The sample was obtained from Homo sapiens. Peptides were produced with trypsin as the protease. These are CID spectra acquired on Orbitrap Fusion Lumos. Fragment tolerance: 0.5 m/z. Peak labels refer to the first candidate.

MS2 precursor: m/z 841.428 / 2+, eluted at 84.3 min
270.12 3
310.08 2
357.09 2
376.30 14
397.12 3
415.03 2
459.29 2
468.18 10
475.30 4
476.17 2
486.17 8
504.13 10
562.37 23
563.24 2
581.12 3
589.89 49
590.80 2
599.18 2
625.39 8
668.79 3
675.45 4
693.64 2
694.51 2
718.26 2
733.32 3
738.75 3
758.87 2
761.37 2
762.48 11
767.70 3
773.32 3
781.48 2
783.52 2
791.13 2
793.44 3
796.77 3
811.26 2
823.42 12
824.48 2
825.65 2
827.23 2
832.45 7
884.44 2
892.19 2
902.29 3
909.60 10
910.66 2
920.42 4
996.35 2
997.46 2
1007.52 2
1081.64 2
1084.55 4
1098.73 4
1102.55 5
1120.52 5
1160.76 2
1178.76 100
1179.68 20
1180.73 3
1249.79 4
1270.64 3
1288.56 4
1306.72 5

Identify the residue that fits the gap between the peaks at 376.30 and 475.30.
With a residue mass of 99.07, valine (V) matches the gap of 99.00.

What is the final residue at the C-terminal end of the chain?
K, lysine.

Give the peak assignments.
y1 376.30
y2 475.30
y3 562.37
y4 675.45
y5 762.48
y6 909.60
y9 1178.76
y9(2+) 589.89
y10 1249.79
y10(2+) 625.39
y12(2+) 733.32
b5 504.13
b8 773.32
b9 920.42
b11 1120.52
b13 1306.72
b5-18 486.17
b9-18 902.29
b11-18 1102.55
b13-18 1288.56
precursor-18(2+) 832.45
y3 isotope 563.24
y6 isotope 910.66
y9 isotope 1179.68

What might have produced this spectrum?
ESESAPGDFSLSVK[TMT6plex] [secure, 99%]